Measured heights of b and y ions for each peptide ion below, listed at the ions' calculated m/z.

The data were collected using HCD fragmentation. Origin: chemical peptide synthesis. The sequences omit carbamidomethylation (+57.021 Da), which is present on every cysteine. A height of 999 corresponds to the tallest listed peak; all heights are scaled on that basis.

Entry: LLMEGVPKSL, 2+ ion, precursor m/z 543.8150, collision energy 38
132.102 34 y1
219.134 51 y2
227.175 362 b2
347.229 123 y3
358.216 11 b3
444.282 999 y4
543.350 30 y5
600.372 81 y6
729.414 87 y7
860.455 78 y8
973.539 11 y9

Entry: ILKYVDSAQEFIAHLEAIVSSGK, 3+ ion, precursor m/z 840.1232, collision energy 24
147.113 24 y1
204.134 27 y2
227.175 163 b2
291.166 35 y3
355.270 133 b3
378.198 89 y4
477.267 59 y5
518.334 231 b4
520.790 106 y10++
556.309 43 y11++
590.351 23 y6
612.851 19 y12++
617.402 146 b5
647.838 23 b11++
661.388 42 y7
686.385 65 y13++
704.380 40 b12++
732.429 143 b6
739.898 21 b13++
750.906 28 y14++
790.430 120 y8
808.428 157 b14++
814.936 53 y15++
850.454 75 y16++
864.970 79 b15++
890.498 21 b8
893.970 379 y17++
903.515 96 y9
929.491 31 b16++
951.484 381 y18++
965.009 54 b17++
1001.018 525 y19++
1018.557 21 b9
1021.552 59 b18++
1040.573 109 y10
1071.086 45 b19++
1082.550 999 y20++
1111.611 95 y11
1146.597 325 y21++
1147.599 123 b10
1224.695 32 y12
1294.668 29 b11
1371.763 27 y13
1478.789 28 b13

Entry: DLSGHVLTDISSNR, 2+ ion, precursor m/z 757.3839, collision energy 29
175.119 156 y1
229.118 115 b2
289.162 330 y2
373.172 83 b4
376.194 90 y3
463.226 101 y4
510.231 538 b5
571.302 346 y10++
576.310 326 y5
599.812 77 y11++
609.299 514 b6
643.328 387 y12++
691.337 229 y6
699.870 201 y13++
722.383 192 b7
792.385 445 y7
905.469 999 y8
938.458 120 b9
1004.537 619 y9
1051.542 58 b10
1141.596 74 y10
1198.617 82 y11
1285.650 71 y12

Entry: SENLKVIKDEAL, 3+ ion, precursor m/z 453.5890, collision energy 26
132.102 681 y1
203.139 103 y2
217.082 552 b2
286.656 25 b5++
331.125 257 b3
444.209 478 b4
447.209 18 y4
458.279 127 y8++
514.293 106 b9++
571.843 999 y10++
575.304 287 y5
578.814 153 b10++
614.333 359 b11++
636.364 329 y11++
671.372 264 b6
688.388 310 y6
784.456 454 b7
787.456 221 y7
912.551 21 b8
915.551 113 y8

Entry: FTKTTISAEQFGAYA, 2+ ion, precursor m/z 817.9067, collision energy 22
253.118 999 y2
381.177 110 y4
528.245 202 y5
579.314 128 b5
656.333 144 b12++
691.851 376 b13++
692.398 495 b6
773.383 475 b14++
779.430 157 b7
785.346 224 y7
943.416 256 y9
979.509 242 b9
1107.568 174 b10
1254.636 133 b11
1382.695 491 b13

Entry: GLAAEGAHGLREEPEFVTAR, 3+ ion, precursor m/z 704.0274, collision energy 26
171.113 254 b2
175.119 37 y1
242.150 285 b3
313.187 83 b4
347.204 8 y3
410.222 38 y7++
442.230 37 b5
499.251 23 b6
517.281 22 b11++
570.288 25 b7
581.802 22 b12++
593.341 42 y5
617.315 55 y10++
646.323 196 b13++
673.857 24 y11++
694.849 35 b14++
702.367 271 y12++
707.347 56 b8
722.383 9 y6
759.371 24 b15++
770.897 346 y13++
806.416 160 y14++
819.436 165 y7
832.905 11 b16++
834.926 999 y15++
877.453 9 b10
882.439 13 b17++
899.448 836 y16++
934.966 785 y17++
948.479 22 y8
970.485 892 y18++
1077.521 9 y9
1291.639 8 b13

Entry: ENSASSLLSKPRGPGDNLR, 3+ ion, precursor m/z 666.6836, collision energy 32
175.119 85 y1
244.093 54 b2
331.125 27 b3
402.246 117 y3
491.265 143 y9++
555.312 103 y10++
598.828 289 y11++
655.370 443 y12++
711.912 277 y13++
728.369 31 y7
755.428 501 y14++
798.944 999 y15++
834.463 389 y16++
877.979 663 y17++
935.000 26 y18++

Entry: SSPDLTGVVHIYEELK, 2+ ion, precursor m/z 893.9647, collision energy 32
147.113 413 y1
175.071 147 b2
260.197 512 y2
387.151 254 b4
389.239 141 y3
500.235 161 b5
515.782 43 y8++
518.282 232 y4
593.827 108 y10++
601.283 246 b6
635.327 43 b12++
644.351 172 y11++
658.304 33 b7
681.345 651 y5
700.893 364 y12++
757.373 119 b8
758.406 131 y13++
794.429 442 y6
806.933 967 y14++
850.449 99 y15++
856.441 43 b9
931.488 855 y7
993.500 136 b10
1030.557 751 y8
1106.584 111 b11
1129.625 160 y9
1186.647 999 y10
1269.647 100 b12
1287.694 842 y11
1398.690 50 b13
1400.778 156 y12
1515.805 148 y13
1527.733 69 b14
1612.858 87 y14

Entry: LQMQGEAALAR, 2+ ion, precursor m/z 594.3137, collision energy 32
175.119 112 y1
242.150 634 b2
246.156 56 y2
359.240 49 y3
373.190 59 b3
408.222 12 y8++
430.277 60 y4
473.742 24 y9++
501.314 156 y5
537.772 19 y10++
630.357 54 y6
687.378 551 y7
815.437 383 y8
946.477 999 y9
1074.536 25 y10

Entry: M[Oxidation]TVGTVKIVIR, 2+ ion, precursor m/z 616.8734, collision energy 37
175.119 572 y1
249.090 291 b2
288.203 102 y2
314.729 57 y5++
348.159 80 b3
387.271 174 y3
443.298 121 y8++
492.832 195 y9++
500.355 240 y4
543.356 54 y10++
628.450 354 y5
727.519 251 y6
828.567 193 y7
885.588 999 y8
984.656 378 y9
1085.704 88 y10

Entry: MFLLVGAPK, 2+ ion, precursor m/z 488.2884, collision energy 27
147.113 17 y1
236.150 3 y5++
244.166 369 y2
279.116 796 b2
292.692 3 y6++
315.203 50 y3
349.234 28 y7++
372.224 252 y4
392.200 278 b3
422.768 38 y8++
471.293 383 y5
505.284 38 b4
584.377 529 y6
604.353 7 b5
661.374 3 b6
697.461 999 y7
732.411 4 b7
844.529 322 y8

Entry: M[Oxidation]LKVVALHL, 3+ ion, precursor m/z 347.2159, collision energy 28
132.102 146 y1
227.145 39 y4++
244.649 4 b4++
261.127 118 b2
269.161 999 y2
276.679 24 y5++
294.183 16 b5++
326.213 214 y6++
382.245 285 y3
386.243 41 b7++
389.222 157 b3
390.261 22 y7++
446.803 15 y8++
453.282 793 y4
488.290 374 b4
552.350 168 y5
587.359 29 b5
651.419 64 y6
658.396 10 b6
771.480 41 b7

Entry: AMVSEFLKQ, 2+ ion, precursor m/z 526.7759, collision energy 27
147.076 226 y1
203.085 843 b2
275.171 317 y2
302.153 147 b3
376.203 6 y6++
388.255 104 y3
389.185 38 b4
425.737 153 y7++
491.257 42 y8++
518.228 22 b5
535.324 180 y4
664.366 192 y5
665.296 37 b6
751.398 999 y6
778.380 51 b7
850.467 902 y7
906.475 16 b8
981.507 36 y8

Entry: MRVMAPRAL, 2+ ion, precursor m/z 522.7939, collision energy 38
132.102 261 y1
203.139 155 y2
288.149 232 b2
387.217 63 b3
421.728 393 b7++
456.293 260 y4
457.274 51 y8++
518.258 173 b4
527.330 308 y5
589.295 831 b5
658.370 640 y6
757.439 999 y7